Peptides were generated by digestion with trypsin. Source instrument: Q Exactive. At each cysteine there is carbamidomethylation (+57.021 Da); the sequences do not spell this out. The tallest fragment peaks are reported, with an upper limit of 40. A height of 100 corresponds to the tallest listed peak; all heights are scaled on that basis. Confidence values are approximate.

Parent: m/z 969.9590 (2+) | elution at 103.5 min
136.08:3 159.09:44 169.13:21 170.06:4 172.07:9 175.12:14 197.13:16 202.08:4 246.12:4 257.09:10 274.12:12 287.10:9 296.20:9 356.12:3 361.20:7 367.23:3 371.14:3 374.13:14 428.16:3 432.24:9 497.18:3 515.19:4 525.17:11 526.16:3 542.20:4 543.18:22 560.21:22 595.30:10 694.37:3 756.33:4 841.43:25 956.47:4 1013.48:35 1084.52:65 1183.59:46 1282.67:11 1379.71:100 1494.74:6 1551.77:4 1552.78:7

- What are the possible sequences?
  WSNGDPVVAGDFVYAWR
Conf.: secure

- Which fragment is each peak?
  175.12,y1
361.20,y2
432.24,y3
595.30,y4
694.37,y5
841.43,y6
956.47,y7
1013.48,y8
1084.52,y9
1183.59,y10
1282.67,y11
1379.71,y12
1494.74,y13
1551.77,y14
274.12,b2
560.21,b5
756.33,b7
371.14,b3-NH3
428.16,b4-NH3
542.20,b5-H2O
543.18,b5-NH3
246.12,a2
169.13,internal-PV-CO
172.07,internal-NG
197.13,internal-PV
202.08,internal-SN
287.10,internal-NGD
296.20,internal-PVV
367.23,internal-PVVA
374.13,internal-SNGD
136.08,Imm-Y
159.09,Imm-W
1552.78,y14+i

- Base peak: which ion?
  The peak at m/z 1379.71 belongs to y12, i.e. the last 12 residues (PVVAGDFVYAWR), charge 1+.

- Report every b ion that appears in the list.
  b2, b5 and b7.

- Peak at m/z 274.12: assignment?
  That peak, m/z 274.12, is b2: the first 2 residues (WS), charge 1+.

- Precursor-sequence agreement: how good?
  Expected m/z 969.9603; deviation -1.3 ppm.